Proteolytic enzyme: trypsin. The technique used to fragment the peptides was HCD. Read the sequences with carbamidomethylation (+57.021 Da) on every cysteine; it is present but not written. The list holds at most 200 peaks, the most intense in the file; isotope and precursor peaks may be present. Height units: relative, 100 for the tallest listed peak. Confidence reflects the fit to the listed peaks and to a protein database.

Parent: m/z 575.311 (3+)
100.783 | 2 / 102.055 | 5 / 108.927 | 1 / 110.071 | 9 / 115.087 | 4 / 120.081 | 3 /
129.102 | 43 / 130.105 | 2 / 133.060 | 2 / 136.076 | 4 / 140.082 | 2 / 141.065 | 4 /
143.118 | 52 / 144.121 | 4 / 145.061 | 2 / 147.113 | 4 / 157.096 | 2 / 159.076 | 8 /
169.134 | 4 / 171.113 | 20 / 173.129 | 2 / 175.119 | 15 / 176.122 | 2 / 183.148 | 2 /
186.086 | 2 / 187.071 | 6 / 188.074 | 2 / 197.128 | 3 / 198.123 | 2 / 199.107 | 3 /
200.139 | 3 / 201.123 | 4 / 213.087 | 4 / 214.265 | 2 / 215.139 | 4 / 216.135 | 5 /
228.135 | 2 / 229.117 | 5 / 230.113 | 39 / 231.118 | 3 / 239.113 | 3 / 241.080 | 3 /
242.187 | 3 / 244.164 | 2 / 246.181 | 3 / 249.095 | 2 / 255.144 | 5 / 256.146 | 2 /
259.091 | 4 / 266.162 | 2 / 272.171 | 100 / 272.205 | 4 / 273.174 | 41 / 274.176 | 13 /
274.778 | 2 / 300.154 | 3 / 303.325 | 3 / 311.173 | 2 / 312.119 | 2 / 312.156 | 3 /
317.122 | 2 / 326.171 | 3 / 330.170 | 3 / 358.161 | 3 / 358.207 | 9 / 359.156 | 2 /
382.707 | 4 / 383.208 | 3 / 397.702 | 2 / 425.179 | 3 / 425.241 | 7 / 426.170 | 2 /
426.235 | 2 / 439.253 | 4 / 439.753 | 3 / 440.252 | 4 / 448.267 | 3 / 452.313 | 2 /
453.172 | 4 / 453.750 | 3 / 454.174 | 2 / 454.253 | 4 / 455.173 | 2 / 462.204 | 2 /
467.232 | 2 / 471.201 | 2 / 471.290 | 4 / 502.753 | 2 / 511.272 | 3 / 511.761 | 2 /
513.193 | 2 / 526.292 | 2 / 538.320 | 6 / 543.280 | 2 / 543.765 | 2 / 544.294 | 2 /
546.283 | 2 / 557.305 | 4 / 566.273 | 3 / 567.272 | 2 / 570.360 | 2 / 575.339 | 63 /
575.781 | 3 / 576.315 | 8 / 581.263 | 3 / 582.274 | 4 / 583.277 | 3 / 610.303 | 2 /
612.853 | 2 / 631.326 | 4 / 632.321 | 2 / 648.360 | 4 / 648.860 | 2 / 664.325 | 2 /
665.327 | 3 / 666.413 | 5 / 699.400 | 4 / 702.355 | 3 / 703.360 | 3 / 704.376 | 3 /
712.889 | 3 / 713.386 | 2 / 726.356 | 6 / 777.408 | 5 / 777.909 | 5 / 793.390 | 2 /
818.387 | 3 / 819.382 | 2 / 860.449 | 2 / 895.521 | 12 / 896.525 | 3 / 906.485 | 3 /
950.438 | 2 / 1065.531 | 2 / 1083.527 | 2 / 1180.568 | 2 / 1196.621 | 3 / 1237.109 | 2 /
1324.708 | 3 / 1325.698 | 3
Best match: AVEEANSKPVEVIKPN
ID confidence: firm, 99%
Runners-up: none in contention
Elemental formula: C75H126N20O26 | Calculated monoisotopic mass: 1722.9152 Da | Intensity explained: 27% | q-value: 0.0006 | Measured neutral mass: 1722.911 Da | Specificity: one end was not made by the enzyme | Order not fixed by the main ion series: A1-V2, N6-K8, P9-V10
Ions assigned:
- 102.055: imm E
- 133.060: y_1
- 143.118: a_2
- 144.121: a_2 isotope
- 171.113: b_2
- 213.087: y_2-NH3
- 230.113: y_2
- 231.118: y_2 isotope
- 300.154: b_3
- 326.171: internal PVE
- 358.161: internal VEE
- 358.207: y_3
- 425.241: internal PVEV
- 448.267: y_8^2
- 471.290: y_4
- 538.320: internal PVEVI
- 570.360: y_5
- 612.853: y_11^2
- 648.360: y_12^2
- 648.860: y_12^2 isotope
- 666.413: internal PVEVIK
- 699.400: y_6
- 704.376: y_13-NH3^2
- 712.889: y_13^2
- 713.386: y_13^2 isotope
- 777.408: y_14^2
- 777.909: y_14^2 isotope
- 895.521: y_8
- 896.525: y_8 isotope